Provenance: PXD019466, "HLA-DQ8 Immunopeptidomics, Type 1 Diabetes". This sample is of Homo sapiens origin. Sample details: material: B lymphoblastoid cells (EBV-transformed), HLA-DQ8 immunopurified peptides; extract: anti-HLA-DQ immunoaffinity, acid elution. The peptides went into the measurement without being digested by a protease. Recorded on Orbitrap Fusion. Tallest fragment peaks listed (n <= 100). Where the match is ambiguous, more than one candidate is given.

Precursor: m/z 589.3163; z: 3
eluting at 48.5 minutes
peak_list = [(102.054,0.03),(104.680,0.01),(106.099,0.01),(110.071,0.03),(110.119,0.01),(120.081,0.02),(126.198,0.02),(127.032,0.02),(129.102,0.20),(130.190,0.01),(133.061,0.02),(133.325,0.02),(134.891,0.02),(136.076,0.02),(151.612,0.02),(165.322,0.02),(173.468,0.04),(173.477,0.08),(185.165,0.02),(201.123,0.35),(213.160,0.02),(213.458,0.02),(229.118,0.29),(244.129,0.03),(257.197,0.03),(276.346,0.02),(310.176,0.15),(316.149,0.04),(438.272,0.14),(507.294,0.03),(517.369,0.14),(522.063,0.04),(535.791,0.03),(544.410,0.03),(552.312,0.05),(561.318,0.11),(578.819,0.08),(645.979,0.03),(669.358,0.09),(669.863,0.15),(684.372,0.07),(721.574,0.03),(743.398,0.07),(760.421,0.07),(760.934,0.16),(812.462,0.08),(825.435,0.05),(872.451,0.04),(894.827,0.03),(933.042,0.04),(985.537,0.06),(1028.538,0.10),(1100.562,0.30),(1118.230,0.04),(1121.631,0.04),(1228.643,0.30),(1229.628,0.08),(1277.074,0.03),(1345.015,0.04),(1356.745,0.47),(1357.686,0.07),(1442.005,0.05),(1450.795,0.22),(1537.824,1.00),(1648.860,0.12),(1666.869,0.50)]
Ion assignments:
102.05	Imm-E
136.08	Imm-Y
201.12	a2
229.12	b2
244.13	int(DK)
257.20	int(KK)
310.18	y2
316.15	b3
438.27	y3
552.31	y9-H2O++
561.32	y9++
669.36	y11++
985.54	b9
1100.56	b10
1121.63	y9
1450.80	y12
1537.82	y13
1648.86	y14-H2O
1666.87	y14
Match: VESITDIRADIDKKY
Reliability: 99%
Formula: C77H128N20O27
Theoretical neutral mass: 1764.9258 Da
Cleavages seen: 9 of 14
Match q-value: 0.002
Source protein: Lysosome-associated membrane glycoprotein 1 (LAMP1, P11279)
Measured neutral mass: 1764.927 Da
Order taken from the database: T5-D6, I7-A9, I11-D12, K14-Y15